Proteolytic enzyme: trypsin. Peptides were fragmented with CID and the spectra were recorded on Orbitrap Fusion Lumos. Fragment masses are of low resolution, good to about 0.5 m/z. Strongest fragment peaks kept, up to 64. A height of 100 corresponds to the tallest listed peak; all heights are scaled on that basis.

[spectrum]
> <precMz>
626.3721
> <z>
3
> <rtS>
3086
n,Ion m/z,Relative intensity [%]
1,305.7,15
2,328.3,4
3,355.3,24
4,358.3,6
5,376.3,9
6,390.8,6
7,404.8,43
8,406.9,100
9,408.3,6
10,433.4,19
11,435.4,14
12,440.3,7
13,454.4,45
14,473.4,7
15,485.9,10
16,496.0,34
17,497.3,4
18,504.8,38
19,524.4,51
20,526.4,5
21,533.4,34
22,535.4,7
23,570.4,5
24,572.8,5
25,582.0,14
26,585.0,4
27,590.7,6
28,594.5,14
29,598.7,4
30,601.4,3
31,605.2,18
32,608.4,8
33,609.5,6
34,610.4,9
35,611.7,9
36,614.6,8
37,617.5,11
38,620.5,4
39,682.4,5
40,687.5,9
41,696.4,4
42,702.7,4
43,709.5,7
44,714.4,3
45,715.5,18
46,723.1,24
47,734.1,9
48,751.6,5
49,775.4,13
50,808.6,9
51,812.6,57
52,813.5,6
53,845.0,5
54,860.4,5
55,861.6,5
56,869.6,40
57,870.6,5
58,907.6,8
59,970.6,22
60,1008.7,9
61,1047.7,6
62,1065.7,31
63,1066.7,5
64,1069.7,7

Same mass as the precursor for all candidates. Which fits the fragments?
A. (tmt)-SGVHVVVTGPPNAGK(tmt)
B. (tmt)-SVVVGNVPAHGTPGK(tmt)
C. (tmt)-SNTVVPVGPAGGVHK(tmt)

A ((tmt)-SGVHVVVTGPPNAGK(tmt)).

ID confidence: secure
Peak annotations: 305.7 b4++, 355.3 b5++, 376.3 y1, 404.8 b6++, 406.9 y6++, 433.4 y2, 435.4 y7++, 454.4 b7++, 473.4 b3, 485.9 y8++, 496.0 b8-H2O++, 504.8 b8++, 524.4 b9-H2O++, 526.4 y9-H2O++, 533.4 b9++, 535.4 y9++, 582.0 b10++, 585.0 y10++, 610.4 b4, 687.5 b12++, 709.5 b5, 715.5 y5, 723.1 b13++, 751.6 b14++, 808.6 b6, 812.6 y6, 813.5 y6 iso1, 869.6 y7, 870.6 y7 iso1, 907.6 b7, 970.6 y8, 1008.7 b8, 1047.7 b9-H2O, 1065.7 b9, 1066.7 b9 iso1, 1069.7 y9